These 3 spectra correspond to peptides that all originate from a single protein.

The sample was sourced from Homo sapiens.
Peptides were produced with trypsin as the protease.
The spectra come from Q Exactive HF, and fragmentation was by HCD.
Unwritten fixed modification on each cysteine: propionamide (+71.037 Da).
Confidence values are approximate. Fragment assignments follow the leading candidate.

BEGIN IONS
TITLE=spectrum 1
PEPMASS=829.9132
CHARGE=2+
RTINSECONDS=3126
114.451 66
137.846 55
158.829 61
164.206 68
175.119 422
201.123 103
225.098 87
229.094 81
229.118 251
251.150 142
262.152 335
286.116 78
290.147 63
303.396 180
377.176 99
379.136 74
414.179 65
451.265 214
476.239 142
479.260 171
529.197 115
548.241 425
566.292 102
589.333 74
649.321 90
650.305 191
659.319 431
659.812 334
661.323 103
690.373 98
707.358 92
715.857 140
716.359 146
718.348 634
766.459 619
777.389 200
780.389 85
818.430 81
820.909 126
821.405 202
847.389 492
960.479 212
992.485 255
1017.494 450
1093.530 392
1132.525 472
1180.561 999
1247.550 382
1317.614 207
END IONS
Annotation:
| m/z | ion |
|---|---|
| 175.119 | y1 |
| 201.123 | a2 |
| 225.098 | internal HS |
| 229.118 | b2 |
| 251.150 | internal LH |
| 290.147 | y2 |
| 451.265 | a4 |
| 476.239 | y4 |
| 479.260 | b4 |
| 566.292 | b5 |
| 589.333 | y5 |
| 649.321 | b6-H2O |
| 650.305 | y11-H2O++ |
| 659.319 | y11++ |
| 690.373 | y6 |
| 715.857 | y12++ |
| 716.359 | y12++ isotope |
| 780.389 | y13++ |
| 818.430 | y7 |
| 820.909 | prec-H2O++ |
| 821.405 | prec-NH3++ |
| 992.485 | y8 |
| 1093.530 | y9 |
| 1180.561 | y10 |
| 1317.614 | y11 |
Putative peptide: VELHSTCQTISVDR (99%)

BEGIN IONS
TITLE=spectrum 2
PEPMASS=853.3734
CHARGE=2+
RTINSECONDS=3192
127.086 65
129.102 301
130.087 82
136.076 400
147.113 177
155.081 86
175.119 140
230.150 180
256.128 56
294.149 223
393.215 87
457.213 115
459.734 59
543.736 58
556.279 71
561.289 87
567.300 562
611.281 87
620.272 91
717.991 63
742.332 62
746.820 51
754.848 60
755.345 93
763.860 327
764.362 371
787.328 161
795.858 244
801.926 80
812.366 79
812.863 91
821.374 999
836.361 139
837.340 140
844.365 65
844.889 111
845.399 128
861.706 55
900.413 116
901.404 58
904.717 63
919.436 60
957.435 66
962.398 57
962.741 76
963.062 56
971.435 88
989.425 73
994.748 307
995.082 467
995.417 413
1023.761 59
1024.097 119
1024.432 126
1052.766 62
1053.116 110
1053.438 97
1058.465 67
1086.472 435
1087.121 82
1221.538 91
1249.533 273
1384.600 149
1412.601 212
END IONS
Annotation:
| m/z | ion |
|---|---|
| 129.102 | y1-H2O |
| 130.087 | y1-NH3 |
| 136.076 | Imm-Y |
| 147.113 | y1 |
| 230.150 | y2-CH4SO |
| 294.149 | y2 |
| 393.215 | y3-CH4SO |
| 457.213 | y3 |
| 543.736 | b9++ |
| 556.279 | y4-CH4SO |
| 620.272 | y4 |
| 763.860 | y12-CH4SO++ |
| 764.362 | y12-CH4SO++ isotope |
| 787.328 | b6 |
| 795.858 | y12++ |
| 821.374 | prec-CH4SO++ |
| 844.365 | prec-H2O++ |
| 900.413 | b7 |
| 901.404 | y7-H2O |
| 919.436 | y7 |
| 957.435 | b8 |
| 1086.472 | b9 |
| 1221.538 | a10 |
| 1249.533 | b10 |
| 1384.600 | a11 |
| 1412.601 | b11 |
Putative peptide: DQREEELGEYYM(+15.99)K (99%)

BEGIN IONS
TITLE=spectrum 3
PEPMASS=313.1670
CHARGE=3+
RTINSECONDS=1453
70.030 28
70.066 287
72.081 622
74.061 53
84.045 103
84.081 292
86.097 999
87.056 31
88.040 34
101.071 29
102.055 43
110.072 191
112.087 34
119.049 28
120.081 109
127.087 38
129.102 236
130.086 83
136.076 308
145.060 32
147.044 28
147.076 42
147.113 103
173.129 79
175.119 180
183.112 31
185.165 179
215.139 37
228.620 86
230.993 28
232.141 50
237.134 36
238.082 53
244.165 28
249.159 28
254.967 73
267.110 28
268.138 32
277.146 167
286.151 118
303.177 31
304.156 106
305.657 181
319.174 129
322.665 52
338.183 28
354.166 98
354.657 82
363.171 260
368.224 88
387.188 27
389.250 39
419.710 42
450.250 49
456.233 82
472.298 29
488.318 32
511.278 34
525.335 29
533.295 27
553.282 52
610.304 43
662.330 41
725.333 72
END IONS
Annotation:
| m/z | ion |
|---|---|
| 70.066 | Imm-P |
| 72.081 | Imm-V |
| 86.097 | Imm-L/I |
| 88.040 | Imm-D |
| 110.072 | Imm-H |
| 112.087 | Imm-R-NH3 |
| 145.060 | internal SG |
| 175.119 | y1 |
| 185.165 | a2 |
| 228.620 | y4++ |
| 232.141 | y2 |
| 268.138 | y5-H2O++ |
| 277.146 | y5++ |
| 305.657 | y6++ |
| 319.174 | y3 |
| 354.166 | y7-H2O++ |
| 354.657 | y7-NH3++ |
| 363.171 | y7++ |
| 419.710 | y8++ |
| 456.233 | y4 |
| 553.282 | y5 |
| 610.304 | y6 |
| 725.333 | y7 |
Putative peptide: VIDGPHSGR (99%)

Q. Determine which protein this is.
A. Transcription elongation factor SPT5 (SUPT5H, O00267).

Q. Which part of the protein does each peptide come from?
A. DQREEELGEYYMK (131-143), VIDGPHSGR (602-610), VELHSTCQTISVDR (734-747).

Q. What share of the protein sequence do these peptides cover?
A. covered=36; length=1087 residues; coverage=3%